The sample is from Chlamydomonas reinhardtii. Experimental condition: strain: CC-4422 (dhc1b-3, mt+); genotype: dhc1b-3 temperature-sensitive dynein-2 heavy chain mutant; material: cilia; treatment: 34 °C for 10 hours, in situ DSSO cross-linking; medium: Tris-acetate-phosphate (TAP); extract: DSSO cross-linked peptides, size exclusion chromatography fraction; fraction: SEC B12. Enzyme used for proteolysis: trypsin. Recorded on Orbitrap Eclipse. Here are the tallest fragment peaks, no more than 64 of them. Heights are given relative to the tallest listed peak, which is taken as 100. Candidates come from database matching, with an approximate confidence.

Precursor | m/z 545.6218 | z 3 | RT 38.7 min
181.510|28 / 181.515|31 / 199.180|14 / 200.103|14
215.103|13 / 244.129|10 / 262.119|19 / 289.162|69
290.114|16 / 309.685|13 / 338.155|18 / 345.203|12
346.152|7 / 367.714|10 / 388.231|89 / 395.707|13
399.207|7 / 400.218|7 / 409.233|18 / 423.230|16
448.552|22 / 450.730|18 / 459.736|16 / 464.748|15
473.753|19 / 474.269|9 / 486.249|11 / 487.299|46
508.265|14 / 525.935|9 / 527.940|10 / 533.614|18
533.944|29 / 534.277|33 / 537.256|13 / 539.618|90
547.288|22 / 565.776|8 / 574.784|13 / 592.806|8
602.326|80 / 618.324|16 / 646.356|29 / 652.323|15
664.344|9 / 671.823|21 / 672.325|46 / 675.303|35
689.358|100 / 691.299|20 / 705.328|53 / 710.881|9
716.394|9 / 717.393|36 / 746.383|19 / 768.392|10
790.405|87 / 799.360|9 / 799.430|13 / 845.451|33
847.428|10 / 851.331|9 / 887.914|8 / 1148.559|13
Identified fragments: [(289.162, "y3+"), (388.231, "y4+"), (487.299, "y5+"), (602.326, "y6+"), (689.358, "y7+"), (790.405, "y8+"), (395.707, "y8++"), (459.736, "y9++"), (618.324, "y12++"), (710.881, "y14++"), (768.392, "y15++"), (215.103, "b2+"), (400.218, "b4+"), (547.288, "b5+"), (646.356, "b6+"), (717.393, "b7+"), (845.451, "b8+"), (423.230, "b8++"), (473.753, "b9++"), (1148.559, "b11+"), (574.784, "b11++"), (672.325, "y7-NH3+"), (450.730, "y9-H2O++"), (486.249, "y10-H2O++"), (464.748, "b9-H2O++"), (508.265, "b10-H2O++"), (565.776, "b11-H2O++"), (539.618, "precursor-H2O+++"), (200.103, "AQ internal"), (244.129, "DK internal")]
Rank 1: VDKGFVAQTSDVVGGR
Confidence: confident, 99%
Chemical formula: C70H115N21O24
Intensity explained: 63%
Bond coverage: 12 of 15
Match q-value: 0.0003
From protein: PPIase cyclophilin-type domain-containing protein (CHLRE_06g292500v5, A0A2K3DQD9)
Species: Chlamydomonas reinhardtii
Precursor neutral mass: 1633.844 Da